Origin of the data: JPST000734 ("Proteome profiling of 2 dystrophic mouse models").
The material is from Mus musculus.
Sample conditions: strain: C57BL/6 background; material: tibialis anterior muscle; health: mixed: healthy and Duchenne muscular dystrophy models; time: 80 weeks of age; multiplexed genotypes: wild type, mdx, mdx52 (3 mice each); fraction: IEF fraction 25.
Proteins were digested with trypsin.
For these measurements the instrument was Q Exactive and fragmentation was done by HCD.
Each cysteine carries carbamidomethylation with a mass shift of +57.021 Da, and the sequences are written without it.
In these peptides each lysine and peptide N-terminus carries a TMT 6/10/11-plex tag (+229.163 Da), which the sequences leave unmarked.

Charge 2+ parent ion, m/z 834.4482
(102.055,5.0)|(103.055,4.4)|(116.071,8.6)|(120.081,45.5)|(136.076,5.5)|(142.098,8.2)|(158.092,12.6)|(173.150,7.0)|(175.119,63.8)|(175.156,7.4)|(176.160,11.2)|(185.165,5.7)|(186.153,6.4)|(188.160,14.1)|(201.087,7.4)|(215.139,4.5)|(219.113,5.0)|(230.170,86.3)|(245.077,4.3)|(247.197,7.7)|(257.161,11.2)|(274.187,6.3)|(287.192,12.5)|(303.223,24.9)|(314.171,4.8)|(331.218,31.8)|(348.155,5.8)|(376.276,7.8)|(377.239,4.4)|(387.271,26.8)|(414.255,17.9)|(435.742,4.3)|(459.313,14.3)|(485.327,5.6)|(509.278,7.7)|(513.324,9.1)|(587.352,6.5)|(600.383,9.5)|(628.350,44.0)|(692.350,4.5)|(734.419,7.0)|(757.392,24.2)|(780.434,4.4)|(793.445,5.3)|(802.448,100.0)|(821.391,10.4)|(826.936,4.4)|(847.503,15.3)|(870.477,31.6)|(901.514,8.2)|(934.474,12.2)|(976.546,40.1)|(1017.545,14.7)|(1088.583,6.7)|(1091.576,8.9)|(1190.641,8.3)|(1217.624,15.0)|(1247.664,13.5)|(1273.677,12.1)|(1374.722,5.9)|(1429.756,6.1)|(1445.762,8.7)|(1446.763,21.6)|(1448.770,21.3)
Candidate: TM[+15.9949]VDELFAEIVR (very strong, 99%)
PTMs: oxidation on M2; Precursor error: +0.9 ppm; Explained intensity: 72%; Backbone bonds with an ion: 10 of 11; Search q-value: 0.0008; Organism: Mus musculus; Measured neutral mass: 1666.882 Da; Order not shown by the fragments: A8-E9
Annotation:
imm(E): 102.055
imm(F): 120.081
y1-NH3: 158.092
y1: 175.119
cleaved tag: 230.170
y2-NH3: 257.161
y2: 274.187
a1: 303.223
AEI internal: 314.171
b1: 331.218
FAE internal: 348.155
y3: 387.271
b2-CH4SO: 414.255
b3-CH4SO: 513.324
y5: 587.352
b4-CH4SO: 628.350
b4: 692.350
y6: 734.419
b5-CH4SO: 757.392
p-CH4SO++: 802.448
b5: 821.391
y7: 847.503
b6-CH4SO: 870.477
b6: 934.474
y8: 976.546
b7-CH4SO: 1017.545
b8-CH4SO: 1088.583
y9: 1091.576
y10: 1190.641
b9-CH4SO: 1217.624
y11-CH4SO: 1273.677